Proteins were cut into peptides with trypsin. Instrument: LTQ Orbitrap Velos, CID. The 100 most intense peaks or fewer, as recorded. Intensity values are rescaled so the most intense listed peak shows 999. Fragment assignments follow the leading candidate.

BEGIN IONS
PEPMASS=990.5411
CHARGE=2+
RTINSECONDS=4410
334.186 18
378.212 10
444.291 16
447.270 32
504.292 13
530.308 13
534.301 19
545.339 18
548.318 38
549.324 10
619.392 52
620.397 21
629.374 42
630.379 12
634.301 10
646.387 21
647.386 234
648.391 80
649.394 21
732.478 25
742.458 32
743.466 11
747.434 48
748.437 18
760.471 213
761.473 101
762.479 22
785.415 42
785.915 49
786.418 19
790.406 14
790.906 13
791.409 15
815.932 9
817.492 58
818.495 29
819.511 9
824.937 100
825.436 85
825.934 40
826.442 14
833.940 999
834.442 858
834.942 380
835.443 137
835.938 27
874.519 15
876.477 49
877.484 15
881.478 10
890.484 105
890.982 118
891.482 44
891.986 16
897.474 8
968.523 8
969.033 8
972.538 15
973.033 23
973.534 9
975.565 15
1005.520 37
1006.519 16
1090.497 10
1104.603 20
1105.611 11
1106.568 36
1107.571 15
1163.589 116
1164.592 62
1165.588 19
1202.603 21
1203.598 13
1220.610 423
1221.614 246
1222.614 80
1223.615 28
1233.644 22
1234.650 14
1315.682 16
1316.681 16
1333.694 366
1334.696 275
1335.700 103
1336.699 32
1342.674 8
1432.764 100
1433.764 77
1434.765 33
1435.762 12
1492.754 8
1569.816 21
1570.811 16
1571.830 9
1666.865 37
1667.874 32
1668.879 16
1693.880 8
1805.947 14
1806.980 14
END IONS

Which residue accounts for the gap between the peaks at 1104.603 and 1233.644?
The difference is 129.041, which corresponds to glutamate (E), residue mass 129.043.

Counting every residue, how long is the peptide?
A total of 19 residues.

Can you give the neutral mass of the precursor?
Result 1979.068 Da; calc: (m/z − 1.00728) × 2.

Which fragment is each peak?
444.291 (y4+), 545.339 (y5+), 646.387 (y6+), 747.434 (y7+), 876.477 (y8+), 1005.520 (y9+), 1106.568 (y10+), 1163.589 (y11+), 1220.610 (y12+), 1333.694 (y13+), 1432.764 (y14+), 1569.816 (y15+), 785.415 (y15++), 1666.865 (y16+), 833.940 (y16++), 890.484 (y17++), 548.318 (b5+), 647.386 (b6+), 760.471 (b7+), 817.492 (b8+), 874.519 (b9+), 975.565 (b10+), 1104.603 (b11+), 1233.644 (b12+), 1805.947 (b18+), 1202.603 (y12-H2O+), 1315.682 (y13-H2O+), 824.937 (y16-H2O++), 881.478 (y17-H2O++), 530.308 (b5-H2O+), 629.374 (b6-H2O+), 742.458 (b7-H2O+), 1316.681 (b13-H2O+), 619.392 (a6+), 732.478 (a7+), 334.186 (int PHV), 447.270 (int LPHV), 504.292 (int PHVIG), 549.324 (b5+ isotope), 620.397 (a6+ isotope), 630.379 (b6-H2O+ isotope), 648.391 (b6+ isotope), 649.394 (b6+ 2nd isotope), 743.466 (b7-H2O+ isotope), 748.437 (y7+ isotope), 761.473 (b7+ isotope), 762.479 (b7+ 2nd isotope), 785.915 (y15++ isotope), 786.418 (y15++ 2nd isotope), 818.495 (b8+ isotope), 825.436 (y16-H2O++ isotope), 825.934 (y16-H2O++ 2nd isotope), 826.442 (y16-H2O++ 3rd isotope), 834.442 (y16++ isotope), 834.942 (y16++ 2nd isotope), 835.443 (y16++ 3rd isotope), 877.484 (y8+ isotope), 890.982 (y17++ isotope), 891.482 (y17++ 2nd isotope), 891.986 (y17++ 3rd isotope), 1006.519 (y9+ isotope), 1105.611 (b11+ isotope), 1107.571 (y10+ isotope), 1164.592 (y11+ isotope), 1165.588 (y11+ 2nd isotope), 1203.598 (y12-H2O+ isotope), 1221.614 (y12+ isotope), 1222.614 (y12+ 2nd isotope), 1223.615 (y12+ 3rd isotope), 1234.650 (b12+ isotope), 1334.696 (y13+ isotope), 1335.700 (y13+ 2nd isotope), 1336.699 (y13+ 3rd isotope), 1433.764 (y14+ isotope), 1434.765 (y14+ 2nd isotope), 1435.762 (y14+ 3rd isotope), 1570.811 (y15+ isotope), 1667.874 (y16+ isotope), 1668.879 (y16+ 2nd isotope)

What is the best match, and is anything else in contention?
- SLLPHVIGGTEETTTGVIR	99%

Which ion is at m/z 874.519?
Identity of m/z 874.519: b9+ - the first 9 residues (SLLPHVIGG), charge 1+.

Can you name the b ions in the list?
b5, b6, b7, b8, b9, b10, b11, b12 and b18.